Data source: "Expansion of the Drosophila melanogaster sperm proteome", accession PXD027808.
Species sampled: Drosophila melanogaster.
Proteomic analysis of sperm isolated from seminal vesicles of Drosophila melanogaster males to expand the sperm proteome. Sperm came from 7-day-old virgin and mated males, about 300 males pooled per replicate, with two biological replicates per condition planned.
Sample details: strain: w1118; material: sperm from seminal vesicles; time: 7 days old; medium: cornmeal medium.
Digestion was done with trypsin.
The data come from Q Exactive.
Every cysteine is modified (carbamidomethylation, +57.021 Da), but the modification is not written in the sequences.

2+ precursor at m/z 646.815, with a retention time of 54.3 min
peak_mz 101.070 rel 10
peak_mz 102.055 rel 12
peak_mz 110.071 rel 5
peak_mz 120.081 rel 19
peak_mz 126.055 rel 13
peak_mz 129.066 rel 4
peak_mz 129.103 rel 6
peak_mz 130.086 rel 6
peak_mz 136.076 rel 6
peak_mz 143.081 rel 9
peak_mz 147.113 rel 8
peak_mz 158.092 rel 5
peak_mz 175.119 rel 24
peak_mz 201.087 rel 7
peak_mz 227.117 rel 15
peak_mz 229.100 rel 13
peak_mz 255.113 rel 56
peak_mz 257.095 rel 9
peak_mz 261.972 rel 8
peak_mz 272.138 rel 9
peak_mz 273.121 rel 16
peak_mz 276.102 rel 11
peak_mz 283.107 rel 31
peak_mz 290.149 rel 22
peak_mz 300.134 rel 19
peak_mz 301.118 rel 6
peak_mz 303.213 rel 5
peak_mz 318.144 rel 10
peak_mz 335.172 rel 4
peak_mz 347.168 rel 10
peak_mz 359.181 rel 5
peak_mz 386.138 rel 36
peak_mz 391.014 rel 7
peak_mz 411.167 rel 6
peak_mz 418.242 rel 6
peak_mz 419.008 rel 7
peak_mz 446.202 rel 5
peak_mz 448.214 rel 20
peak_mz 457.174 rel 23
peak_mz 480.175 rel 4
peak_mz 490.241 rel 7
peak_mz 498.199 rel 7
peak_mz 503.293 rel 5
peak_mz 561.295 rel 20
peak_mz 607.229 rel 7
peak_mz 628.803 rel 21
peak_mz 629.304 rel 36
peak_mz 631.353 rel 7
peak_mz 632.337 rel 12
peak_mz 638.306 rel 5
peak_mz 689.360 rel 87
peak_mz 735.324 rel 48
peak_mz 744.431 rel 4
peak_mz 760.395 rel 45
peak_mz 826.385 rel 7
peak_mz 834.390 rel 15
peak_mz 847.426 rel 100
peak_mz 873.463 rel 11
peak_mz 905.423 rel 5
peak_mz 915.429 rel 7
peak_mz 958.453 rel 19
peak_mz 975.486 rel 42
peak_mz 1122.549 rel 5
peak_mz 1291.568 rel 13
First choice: (ac)-QFQSAGALTGDR
Match confidence: moderate
Peaks accounted for:
y1: 175.119
y2: 290.149
y3: 347.168
y4: 448.214
y5: 561.295
y6: 632.337
y7: 689.360
y8: 760.395
y9: 847.426
y10: 975.486
y11: 1122.549
b2: 318.144
b3: 446.202
y1-NH3: 158.092
y2-H2O: 272.138
y2-NH3: 273.121
y10-NH3: 958.453
b2-H2O: 300.134
b2-NH3: 301.118
a1: 143.081
precursor-NH3(2+): 638.306
int. AG: 129.066
imm Q: 101.070
imm F: 120.081